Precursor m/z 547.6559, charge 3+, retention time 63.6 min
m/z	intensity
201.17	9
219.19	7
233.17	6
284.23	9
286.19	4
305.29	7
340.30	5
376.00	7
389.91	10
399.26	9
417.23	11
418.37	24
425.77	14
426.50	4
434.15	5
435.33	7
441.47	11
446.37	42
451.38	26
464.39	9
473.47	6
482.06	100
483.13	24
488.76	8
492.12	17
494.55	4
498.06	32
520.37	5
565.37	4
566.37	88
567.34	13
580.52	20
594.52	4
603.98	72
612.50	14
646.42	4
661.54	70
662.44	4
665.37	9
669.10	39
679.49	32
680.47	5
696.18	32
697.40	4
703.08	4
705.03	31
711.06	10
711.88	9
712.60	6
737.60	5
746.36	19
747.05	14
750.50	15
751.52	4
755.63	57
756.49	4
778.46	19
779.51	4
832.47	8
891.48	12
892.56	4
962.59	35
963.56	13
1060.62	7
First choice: [iTRAQ8plex]-AC[Carbamidomethyl]ELLAIDK[iTRAQ8plex]
Certainty: near certain, 99%
Modifications: an iTRAQ 8-plex tag on the N-terminus, carbamidomethylation on C2 and an iTRAQ 8-plex tag on K9; Molecular formula: C58[13C]14H125N17[15N]2O21S; Monoisotopic mass: 1639.9429 Da; Protein match: DNA fragmentation factor subunit alpha (Dffa, A0ABK0LL66); Neutral mass: 1639.946 Da; Stretches of unproven order: A1-E3
Ions assigned: 482.06 b6^2 | 566.37 y2 | 446.37 b5^2 | 962.59 b6 | 679.49 y3 | 451.38 y1 | 778.46 b4 | 750.50 y4 | 963.56 b6 13C | 567.34 y2 13C | 891.48 b5 | 389.91 b4^2 | 665.37 b3 | 488.76 y6^2 | 376.00 y4^2 | 680.47 y3 13C | 340.30 y3^2 | 779.51 b4 13C | 892.56 b5 13C | 751.52 y4 13C

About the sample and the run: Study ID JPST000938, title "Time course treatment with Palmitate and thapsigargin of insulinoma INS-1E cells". The sample was prepared from Rattus rattus. Peptides were produced with trypsin as the protease. Data were collected with CID fragmentation on LTQ Orbitrap Velos. MS2 resolution: low (0.5 m/z tolerance).